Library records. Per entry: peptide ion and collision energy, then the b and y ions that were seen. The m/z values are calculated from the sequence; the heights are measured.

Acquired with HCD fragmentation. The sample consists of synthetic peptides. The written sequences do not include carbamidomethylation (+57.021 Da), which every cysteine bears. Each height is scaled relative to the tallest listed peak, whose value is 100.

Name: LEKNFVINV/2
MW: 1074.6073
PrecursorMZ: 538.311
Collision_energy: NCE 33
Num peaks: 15
118.086 21 y1
232.129 100 y2
243.134 21 b2
316.674 2 b5²⁺
345.213 11 y3
366.208 7 b6²⁺
371.229 8 b3
422.750 2 b7²⁺
485.272 18 b4
632.340 43 b5
731.409 77 b6
833.488 16 y7
844.493 27 b7
958.536 6 b8
962.531 6 y8

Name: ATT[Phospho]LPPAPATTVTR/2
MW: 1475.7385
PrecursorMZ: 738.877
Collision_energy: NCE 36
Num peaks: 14
175.119 8 y1
373.214 24 y7²⁺
375.235 2 y3
408.732 3 y8²⁺
457.259 10 y9²⁺
476.283 2 y4
505.785 92 y10²⁺
577.330 6 y5
648.367 5 y6
745.420 50 y7
816.457 18 y8
913.510 59 y9
1010.563 100 y10
1123.647 2 y11

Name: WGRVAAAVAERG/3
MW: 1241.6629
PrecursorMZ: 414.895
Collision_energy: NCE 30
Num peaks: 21
216.614 2 y4²⁺
232.140 8 y2
266.148 5 y5²⁺
285.661 3 b5²⁺
321.180 3 b6²⁺
356.698 1 b7²⁺
361.183 17 y3
400.209 2 b3
432.220 100 y4
499.278 3 b4
500.288 4 y10²⁺
528.799 69 y11²⁺
531.289 39 y5
570.315 9 b5
602.326 18 y6
641.352 23 b6
673.363 7 y7
712.389 39 b7
744.400 3 y8
811.457 2 b8
843.468 2 y9

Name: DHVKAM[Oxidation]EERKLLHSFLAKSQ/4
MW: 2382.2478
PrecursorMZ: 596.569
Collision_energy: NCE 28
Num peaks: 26
147.076 100 y1
234.108 21 y2
253.093 67 b2
352.162 27 b3
362.203 6 y3
433.241 15 y4
459.246 9 y8²⁺
480.257 3 b4
519.635 15 y13³⁺
535.284 55 b13³⁺
546.325 27 y5
564.295 30 b14³⁺
613.317 18 b15³⁺
635.340 27 y16³⁺
651.012 15 b16³⁺
674.691 15 b17³⁺
677.351 9 b11²⁺
678.038 42 y17³⁺
693.393 18 y6
711.061 42 y18³⁺
717.389 15 b18³⁺
733.893 6 b12²⁺
746.400 15 b19³⁺
756.748 6 y19³⁺
780.425 24 y7
802.422 12 b13²⁺

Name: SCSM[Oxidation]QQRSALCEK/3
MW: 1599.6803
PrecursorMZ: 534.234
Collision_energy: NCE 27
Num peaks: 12
147.113 1 y1
248.070 17 b2
432.224 4 y7²⁺
436.186 1 y3
496.253 4 y8²⁺
549.270 2 y4
560.282 5 y9²⁺
620.307 1 y5
633.800 9 y10²⁺
677.316 100 y11²⁺
707.339 2 y6
757.331 6 y12²⁺